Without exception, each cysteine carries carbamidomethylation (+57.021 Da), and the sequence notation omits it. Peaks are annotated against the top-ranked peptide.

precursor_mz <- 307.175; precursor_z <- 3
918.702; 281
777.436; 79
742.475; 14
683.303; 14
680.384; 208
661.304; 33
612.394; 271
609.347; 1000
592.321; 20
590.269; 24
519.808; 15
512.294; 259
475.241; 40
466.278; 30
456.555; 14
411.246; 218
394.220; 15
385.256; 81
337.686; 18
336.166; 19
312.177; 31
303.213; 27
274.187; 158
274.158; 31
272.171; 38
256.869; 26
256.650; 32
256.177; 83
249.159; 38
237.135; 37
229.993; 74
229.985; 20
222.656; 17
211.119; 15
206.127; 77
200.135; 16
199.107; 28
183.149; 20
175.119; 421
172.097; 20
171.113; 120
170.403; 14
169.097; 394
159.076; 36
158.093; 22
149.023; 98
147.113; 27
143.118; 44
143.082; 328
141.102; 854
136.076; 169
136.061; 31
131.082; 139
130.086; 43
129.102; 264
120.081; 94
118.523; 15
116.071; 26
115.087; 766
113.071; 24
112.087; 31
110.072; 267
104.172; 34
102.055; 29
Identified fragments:
| m/z | ion |
|---|---|
| 175.119 | y1 |
| 274.187 | y2 |
| 411.246 | y3 |
| 206.127 | y3^2 |
| 512.294 | y4 |
| 256.650 | y4^2 |
| 609.347 | y5 |
| 680.384 | y6 |
| 777.436 | y7 |
| 143.082 | b2 |
| 158.093 | y1-17 |
| 256.177 | y2-18 |
| 394.220 | y3-17 |
| 592.321 | y5-17 |
| 115.087 | a2 |
| 141.102 | internal-AP-28 |
| 169.097 | internal-AP |
| 171.113 | internal-PT-28 |
| 199.107 | internal-PT |
| 237.135 | internal-HV |
| 336.166 | internal-PTH |
| 110.072 | imm. H |
| 112.087 | imm. R-17 |
Ranked matches:
1. AAPAPTHVR (99%)
Mods: none | Elemental formula: C40H66N14O11 | Cleavages seen: 7 of 8 | Protein match: Neurosecretory protein VGF (Vgf, Q0VGU4) | Position in protein: 500-508 | Protein's organism: Mus musculus | Precursor neutral mass: 918.503 Da

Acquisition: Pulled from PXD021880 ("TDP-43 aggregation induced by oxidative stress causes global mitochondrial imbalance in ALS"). The sample originates from Mus musculus. Digested with trypsin. The data come from Q Exactive HF. Fragments with a clear isotope pattern were recalculated as singly charged ions.